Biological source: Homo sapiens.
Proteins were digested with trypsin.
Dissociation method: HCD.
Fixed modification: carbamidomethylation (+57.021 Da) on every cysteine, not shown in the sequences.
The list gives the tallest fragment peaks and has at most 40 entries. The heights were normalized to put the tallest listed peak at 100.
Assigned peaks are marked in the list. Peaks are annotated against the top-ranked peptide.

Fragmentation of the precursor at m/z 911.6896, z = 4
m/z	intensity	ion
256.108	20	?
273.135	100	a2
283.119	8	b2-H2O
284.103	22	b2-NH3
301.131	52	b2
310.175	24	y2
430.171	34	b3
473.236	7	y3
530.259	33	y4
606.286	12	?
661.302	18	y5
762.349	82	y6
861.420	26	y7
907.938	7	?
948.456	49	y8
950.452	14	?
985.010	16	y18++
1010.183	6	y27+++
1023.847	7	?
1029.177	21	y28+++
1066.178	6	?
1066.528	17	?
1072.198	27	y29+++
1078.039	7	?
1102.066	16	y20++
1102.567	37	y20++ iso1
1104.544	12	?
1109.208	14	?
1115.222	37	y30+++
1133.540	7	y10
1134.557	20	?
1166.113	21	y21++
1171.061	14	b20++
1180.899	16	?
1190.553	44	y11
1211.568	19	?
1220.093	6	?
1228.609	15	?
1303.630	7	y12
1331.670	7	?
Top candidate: NWEEGGYFNTDKPHPRGEILIGGQSVTMGYYK
Confidence: high, 99%
Mods: none
Formula: C164H239N43O50S
Mass error: +2.5 ppm
Matched intensity: 78%
Bonds covered: 17 of 31
Source protein: Fatty acid CoA ligase Acsl3 (ACSL3, O95573)
Observed mass: 3642.729 Da